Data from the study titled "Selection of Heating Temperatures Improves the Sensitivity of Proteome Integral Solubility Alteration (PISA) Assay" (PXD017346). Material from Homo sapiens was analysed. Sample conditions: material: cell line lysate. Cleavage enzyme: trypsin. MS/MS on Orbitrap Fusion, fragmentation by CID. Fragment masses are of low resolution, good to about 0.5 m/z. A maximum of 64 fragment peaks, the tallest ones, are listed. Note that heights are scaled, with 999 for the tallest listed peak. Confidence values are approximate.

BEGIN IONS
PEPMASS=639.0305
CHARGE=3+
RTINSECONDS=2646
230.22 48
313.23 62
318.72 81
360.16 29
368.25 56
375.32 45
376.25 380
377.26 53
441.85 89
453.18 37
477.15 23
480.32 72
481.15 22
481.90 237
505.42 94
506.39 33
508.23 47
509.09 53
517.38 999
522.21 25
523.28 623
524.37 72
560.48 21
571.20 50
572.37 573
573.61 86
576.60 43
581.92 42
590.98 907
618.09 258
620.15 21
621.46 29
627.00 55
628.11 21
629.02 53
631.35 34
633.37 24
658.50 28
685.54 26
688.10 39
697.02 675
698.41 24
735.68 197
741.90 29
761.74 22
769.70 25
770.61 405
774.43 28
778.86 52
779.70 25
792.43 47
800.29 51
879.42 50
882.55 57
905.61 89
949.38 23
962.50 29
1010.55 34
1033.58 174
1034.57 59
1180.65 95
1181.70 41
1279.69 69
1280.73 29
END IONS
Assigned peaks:
- y(3)^2+, 318.72
- y(4)^2+, 368.25
- y(1), 376.25
- y(1) isotope, 377.26
- y(5)^2+, 441.85
- b(2), 480.32
- b(2) isotope, 481.15
- b(7)^2+, 481.90
- y(2)-18 or y(7)^2+, 505.42
- b(8)^2+, 517.38
- y(2), 523.28
- y(2) isotope, 524.37
- b(9)^2+, 590.98
- y(9)-17^2+, 618.09
- b(10)-18^2+, 631.35
- b(11)^2+, 697.02
- y(4), 735.68
- b(12)^2+, 770.61
- b(5)-18, 774.43
- b(5), 792.43
- y(5), 882.55
- b(6), 905.61
- b(7), 962.50
- y(7), 1010.55
- b(8), 1033.58
- b(8) isotope, 1034.57
- b(9), 1180.65
- b(9) isotope, 1181.70
- b(10), 1279.69
- b(10) isotope, 1280.73
Putative peptide: [TMT6plex]-YSPSQIGAFVLM[Oxidation]K[TMT6plex]
Chance of being right: 99%
Monoisotopic mass: 1914.0691 Da
Error: +0.3 ppm
Explained intensity: 77%
Backbone bonds with an ion: 9 of 12
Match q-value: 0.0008
Source protein: Stress-70 protein, mitochondrial (HSPA9, P38646)
Residues: 161-173
Organism: Homo sapiens